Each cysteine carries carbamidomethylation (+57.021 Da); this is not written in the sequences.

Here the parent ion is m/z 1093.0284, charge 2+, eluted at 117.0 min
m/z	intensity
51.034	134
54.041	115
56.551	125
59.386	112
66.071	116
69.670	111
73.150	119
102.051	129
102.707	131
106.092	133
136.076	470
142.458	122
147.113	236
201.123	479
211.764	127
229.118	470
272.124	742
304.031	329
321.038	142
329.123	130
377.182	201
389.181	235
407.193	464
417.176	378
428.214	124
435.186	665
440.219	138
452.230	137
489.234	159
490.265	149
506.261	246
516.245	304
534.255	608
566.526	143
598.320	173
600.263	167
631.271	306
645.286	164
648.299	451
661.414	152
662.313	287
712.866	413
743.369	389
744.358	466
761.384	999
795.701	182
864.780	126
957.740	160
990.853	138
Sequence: EAAYVNIPVIAFCDTDASTK
Match probability: 90%
Modifications: only the fixed ones
Molecular formula: C96H149N23O33S
Theoretical neutral mass: 2184.0409 Da
Mass error: +0.6 ppm
Share of listed intensity explained: 54%
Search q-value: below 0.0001
Organism: Cryptococcus neoformans
Stretches of unproven order: E1-A3, P8-T19
Peak annotations: 136.08 is immonium Y; 147.11 is y1; 272.12 is b3; 377.18 is int. YVN; 407.19 is a4; 417.18 is b4-H2O; 435.19 is b4; 490.27 is int. YVNI; 506.26 is a5; 516.25 is b5-H2O; 534.26 is b5; 631.27 is b6-NH3; 648.30 is b6; 743.37 is b7-H2O; 744.36 is b7-NH3; 761.38 is b7

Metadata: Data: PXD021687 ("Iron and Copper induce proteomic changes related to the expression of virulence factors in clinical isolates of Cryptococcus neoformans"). Taxonomy: Cryptococcus neoformans VNI. Conditions of this sample: strain: clinical isolate 2807 (VNI); material: cytoplasmic protein extract of yeast cells; medium: minimal medium. The proteins were cleaved with trypsin. The data come from Q Exactive HF.